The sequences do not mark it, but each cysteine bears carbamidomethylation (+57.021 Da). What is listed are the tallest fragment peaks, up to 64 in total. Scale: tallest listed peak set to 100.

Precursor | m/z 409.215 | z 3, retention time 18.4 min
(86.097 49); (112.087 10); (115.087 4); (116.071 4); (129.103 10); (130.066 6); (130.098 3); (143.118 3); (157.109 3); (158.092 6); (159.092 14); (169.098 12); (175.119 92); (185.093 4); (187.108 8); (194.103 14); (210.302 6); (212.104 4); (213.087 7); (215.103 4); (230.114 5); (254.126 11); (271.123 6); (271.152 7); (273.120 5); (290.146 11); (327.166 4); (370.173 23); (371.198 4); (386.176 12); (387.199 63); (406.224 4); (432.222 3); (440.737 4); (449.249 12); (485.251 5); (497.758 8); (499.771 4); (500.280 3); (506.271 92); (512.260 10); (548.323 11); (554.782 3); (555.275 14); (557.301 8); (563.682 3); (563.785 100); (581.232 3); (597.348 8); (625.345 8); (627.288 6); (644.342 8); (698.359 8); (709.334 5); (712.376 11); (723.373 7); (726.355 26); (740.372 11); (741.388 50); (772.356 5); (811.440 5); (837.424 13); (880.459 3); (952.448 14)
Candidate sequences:
- VN(deam)NRPSGIPDR	very high
Chemical formula: C50H84N18O18 | Theoretical neutral mass: 1224.6211 Da | Share of listed intensity explained: 76% | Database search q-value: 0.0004 | Residues whose order the peaks leave open: none
What each peak is:
86.097,imm(L/I)
112.087,imm(R-NH3)
157.109,y1-H2O
158.092,y1-NH3
175.119,y1
185.093,internal PS
187.108,a2
194.103,y3++
213.087,internal PD
215.103,b2
271.152,internal NR
273.120,y2-NH3
290.146,y2
370.173,y3-NH3
371.198,y7++
386.176,internal N(deam)NR
387.199,y3
440.737,y8-NH3++
449.249,y8++
485.251,b4
497.758,y9-NH3++
500.280,y4
506.271,y9++
554.782,y10-H2O++
555.275,y10-NH3++
557.301,y5
563.785,y10++
644.342,y6
698.359,a7
709.334,b7-NH3
723.373,y7-H2O
726.355,b7
741.388,y7
880.459,y8-NH3

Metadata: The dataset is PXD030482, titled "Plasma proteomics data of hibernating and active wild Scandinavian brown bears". Organism(s): Ursus arctos arctos. Sample conditions: material: blood plasma (EDTA); extract: 50K MWCO filter permeate. The digesting enzyme was trypsin. Acquisition: HCD on Q Exactive HF.